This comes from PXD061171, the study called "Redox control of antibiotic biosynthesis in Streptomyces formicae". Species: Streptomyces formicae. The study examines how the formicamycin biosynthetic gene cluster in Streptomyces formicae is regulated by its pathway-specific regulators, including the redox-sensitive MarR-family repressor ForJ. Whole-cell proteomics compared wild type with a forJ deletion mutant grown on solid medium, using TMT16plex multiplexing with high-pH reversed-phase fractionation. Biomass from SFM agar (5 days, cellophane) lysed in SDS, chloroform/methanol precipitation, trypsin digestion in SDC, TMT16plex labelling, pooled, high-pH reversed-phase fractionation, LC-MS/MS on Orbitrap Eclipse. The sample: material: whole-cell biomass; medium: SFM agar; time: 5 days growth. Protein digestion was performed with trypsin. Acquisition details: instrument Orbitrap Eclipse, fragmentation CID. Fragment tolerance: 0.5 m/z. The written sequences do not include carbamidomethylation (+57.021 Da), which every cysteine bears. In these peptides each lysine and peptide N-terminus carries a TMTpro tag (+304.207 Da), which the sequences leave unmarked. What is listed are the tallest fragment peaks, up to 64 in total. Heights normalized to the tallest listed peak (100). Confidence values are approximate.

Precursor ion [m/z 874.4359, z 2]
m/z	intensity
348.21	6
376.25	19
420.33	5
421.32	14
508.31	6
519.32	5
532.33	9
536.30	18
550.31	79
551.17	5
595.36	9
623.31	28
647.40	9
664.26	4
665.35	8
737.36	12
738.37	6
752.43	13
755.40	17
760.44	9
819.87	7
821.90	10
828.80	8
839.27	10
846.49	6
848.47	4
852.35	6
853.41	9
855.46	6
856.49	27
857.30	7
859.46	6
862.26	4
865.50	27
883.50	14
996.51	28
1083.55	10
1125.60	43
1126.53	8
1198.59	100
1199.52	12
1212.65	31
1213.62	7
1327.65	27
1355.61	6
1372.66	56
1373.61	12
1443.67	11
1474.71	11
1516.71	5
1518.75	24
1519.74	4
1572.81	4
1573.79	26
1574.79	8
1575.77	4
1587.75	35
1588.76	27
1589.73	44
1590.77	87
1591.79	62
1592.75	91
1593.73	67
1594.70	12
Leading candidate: ACSPYLSDEFVR (almost certain)
Calculated monoisotopic mass: 1746.8572 Da; Error: +0.0 ppm; Intensity explained: 51%; Protein match: Peptidase, M13 family (PepO) (KY5_7856, A0A291QN07); Precursor neutral mass: 1746.857 Da
Interpreted peaks:
b8 1198.59
y4 550.31
y11 1372.66
y9 1125.60
y10 1212.65
b6 996.51
b3 623.31
y7 or b5-H2O 865.50
b9 1327.65
b11 1573.79
b1 376.25
b2 536.30
y3 421.32
b5 883.50
y6 752.43
b8 13C 1199.52
y11 13C 1373.61
b10 1474.71
b7 1083.55
y5-H2O 647.40
y4-H2O 532.33
a3 595.36
y9 13C 1126.53
b11 13C 1574.79
y5 665.35
y10 13C 1213.62
a5 855.46
y11-NH3 1355.61
a1 348.21
a2 508.31
y4 13C 551.17
b2-NH3 519.32
y7-NH3 848.47